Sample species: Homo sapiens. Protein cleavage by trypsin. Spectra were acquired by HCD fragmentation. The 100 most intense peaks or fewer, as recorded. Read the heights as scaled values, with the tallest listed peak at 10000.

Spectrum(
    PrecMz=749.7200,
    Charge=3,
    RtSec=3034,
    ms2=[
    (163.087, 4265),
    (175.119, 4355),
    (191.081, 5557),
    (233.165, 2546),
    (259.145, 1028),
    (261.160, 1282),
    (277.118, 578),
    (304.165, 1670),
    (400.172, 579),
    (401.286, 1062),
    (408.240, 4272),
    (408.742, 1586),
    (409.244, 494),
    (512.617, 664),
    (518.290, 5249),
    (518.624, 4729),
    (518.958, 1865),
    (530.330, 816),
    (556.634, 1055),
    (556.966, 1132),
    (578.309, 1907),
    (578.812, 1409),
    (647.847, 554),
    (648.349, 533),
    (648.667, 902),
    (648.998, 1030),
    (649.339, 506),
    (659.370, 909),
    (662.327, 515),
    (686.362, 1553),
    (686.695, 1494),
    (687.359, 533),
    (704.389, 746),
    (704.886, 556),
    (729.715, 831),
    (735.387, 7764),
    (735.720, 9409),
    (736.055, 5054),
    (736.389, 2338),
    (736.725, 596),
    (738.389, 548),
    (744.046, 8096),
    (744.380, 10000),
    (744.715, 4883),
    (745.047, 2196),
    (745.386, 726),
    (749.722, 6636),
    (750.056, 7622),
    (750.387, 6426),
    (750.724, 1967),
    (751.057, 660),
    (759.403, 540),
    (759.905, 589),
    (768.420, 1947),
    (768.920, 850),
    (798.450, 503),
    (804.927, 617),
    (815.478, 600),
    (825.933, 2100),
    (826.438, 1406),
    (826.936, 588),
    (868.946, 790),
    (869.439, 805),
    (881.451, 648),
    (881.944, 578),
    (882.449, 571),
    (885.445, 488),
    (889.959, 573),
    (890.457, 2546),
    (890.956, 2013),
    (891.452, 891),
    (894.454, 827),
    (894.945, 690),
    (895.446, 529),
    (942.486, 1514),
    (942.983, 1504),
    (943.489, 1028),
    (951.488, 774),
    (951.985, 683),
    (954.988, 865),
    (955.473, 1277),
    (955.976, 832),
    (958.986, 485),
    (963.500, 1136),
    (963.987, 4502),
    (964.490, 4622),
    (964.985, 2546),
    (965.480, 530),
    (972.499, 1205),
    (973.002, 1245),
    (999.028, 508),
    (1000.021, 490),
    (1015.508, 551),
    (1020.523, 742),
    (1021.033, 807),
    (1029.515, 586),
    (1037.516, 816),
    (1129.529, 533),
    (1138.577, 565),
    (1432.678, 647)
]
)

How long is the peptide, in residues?
Its length is 17 residues.

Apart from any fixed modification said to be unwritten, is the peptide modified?
Yes. Modification entry: carbamylation on the N-terminus.

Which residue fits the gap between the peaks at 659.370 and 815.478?
The difference is 156.108, which corresponds to arginine (R), residue mass 156.101.

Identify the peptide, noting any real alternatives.
[+43.0058]-FIFEDQIRPQDREELLR
Confidence: very high, 99%

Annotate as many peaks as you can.
163.09 (a1); 175.12 (y1); 191.08 (b1); 233.17 (int. IF-28); 261.16 (int. IF); 277.12 (int. FE); 304.17 (b2); 401.29 (y3); 408.24 (y6^2+); 408.74 (y6^2+ isotope); 409.24 (y6^2+ 2nd isotope); 530.33 (y4); 578.31 (y9^2+); 578.81 (y9^2+ isotope); 647.85 (y10-17^2+); 648.35 (y10-17^2+ isotope); 648.67 (y15^3+); 649.00 (y15^3+ isotope); 659.37 (y5); 686.36 (y16^3+); 686.70 (y16^3+ isotope); 704.39 (y11-17^2+); 704.89 (y11-17^2+ isotope); 744.05 (prec-17^3+); 744.38 (prec-17^3+ isotope); 744.72 (prec-17^3+ 2nd isotope); 745.05 (prec-17^3+ 3rd isotope); 749.72 (prec^3+); 750.06 (prec^3+ isotope); 750.39 (prec^3+ 2nd isotope); 750.72 (prec^3+ 3rd isotope); 768.42 (y12-17^2+); 768.92 (y12-17^2+ isotope); 798.45 (y6-17); 815.48 (y6); 825.93 (y13-17^2+); 826.44 (y13-17^2+ isotope); 826.94 (y13-17^2+ 2nd isotope); 889.96 (y14-18^2+); 890.46 (y14-17^2+); 890.96 (y14-17^2+ isotope); 891.45 (y14-17^2+ 2nd isotope); 963.50 (y15-18^2+); 963.99 (y15-17^2+); 964.49 (y15-17^2+ isotope); 964.99 (y15-17^2+ 2nd isotope); 965.48 (y15-17^2+ 3rd isotope); 972.50 (y15^2+); 973.00 (y15^2+ isotope); 1020.52 (y16-17^2+); 1021.03 (y16-17^2+ isotope); 1138.58 (y9-17); 1432.68 (b11)